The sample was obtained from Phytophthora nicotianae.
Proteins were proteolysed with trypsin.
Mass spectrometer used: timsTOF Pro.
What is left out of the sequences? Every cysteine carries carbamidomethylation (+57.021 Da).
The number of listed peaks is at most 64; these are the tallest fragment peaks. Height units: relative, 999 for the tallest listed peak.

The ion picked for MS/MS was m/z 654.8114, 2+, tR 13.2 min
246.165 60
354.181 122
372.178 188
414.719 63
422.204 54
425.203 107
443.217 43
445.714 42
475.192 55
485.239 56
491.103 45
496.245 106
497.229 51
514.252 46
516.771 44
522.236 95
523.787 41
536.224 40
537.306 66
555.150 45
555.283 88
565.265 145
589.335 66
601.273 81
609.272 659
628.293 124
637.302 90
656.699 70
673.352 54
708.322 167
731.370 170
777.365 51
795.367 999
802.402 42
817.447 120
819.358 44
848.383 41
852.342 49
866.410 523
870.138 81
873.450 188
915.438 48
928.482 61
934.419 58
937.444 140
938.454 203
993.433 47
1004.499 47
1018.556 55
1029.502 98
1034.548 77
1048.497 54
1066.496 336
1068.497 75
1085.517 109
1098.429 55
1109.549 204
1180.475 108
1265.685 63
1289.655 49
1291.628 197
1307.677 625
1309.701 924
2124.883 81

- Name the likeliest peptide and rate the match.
  ELEAASVSM[+15.9949]EAR
Est. probability: 0.99
Could also be: none close

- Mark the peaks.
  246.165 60 ?
354.181 122 ?
372.178 188 b3
414.719 63 ?
422.204 54 ?
425.203 107 b4-H2O
443.217 43 b4
445.714 42 ?
475.192 55 ?
485.239 56 ?
491.103 45 ?
496.245 106 b5-H2O
497.229 51 ?
514.252 46 b5
516.771 44 ?
522.236 95 y4
523.787 41 ?
536.224 40 ?
537.306 66 ?
555.150 45 ?
555.283 88 ?
565.265 145 ?
589.335 66 ?
601.273 81 b6
609.272 659 y5
628.293 124 ?
637.302 90 ?
656.699 70 ?
673.352 54 ?
708.322 167 y6
731.370 170 y7-CH4SO
777.365 51 y7-H2O
795.367 999 y7
802.402 42 ?
817.447 120 ?
819.358 44 ?
848.383 41 y8-H2O
852.342 49 ?
866.410 523 y8
870.138 81 ?
873.450 188 y9-CH4SO
915.438 48 ?
928.482 61 ?
934.419 58 b9
937.444 140 y9
938.454 203 ?
993.433 47 ?
1004.499 47 ?
1018.556 55 ?
1029.502 98 ?
1034.548 77 ?
1048.497 54 ?
1066.496 336 y10
1068.497 75 ?
1085.517 109 ?
1098.429 55 ?
1109.549 204 ?
1180.475 108 ?
1265.685 63 ?
1289.655 49 ?
1291.628 197 ?
1307.677 625 ?
1309.701 924 ?
2124.883 81 ?

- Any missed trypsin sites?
  No.

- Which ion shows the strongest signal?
  The peak at m/z 795.367 comes from y7, that is, the last 7 residues (SVSMEAR), charge 1+.

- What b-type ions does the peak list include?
  b3, b4, b5, b6 and b9.

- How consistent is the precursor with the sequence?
  The theoretical m/z is 654.8086, which gives an error of +4.2 ppm.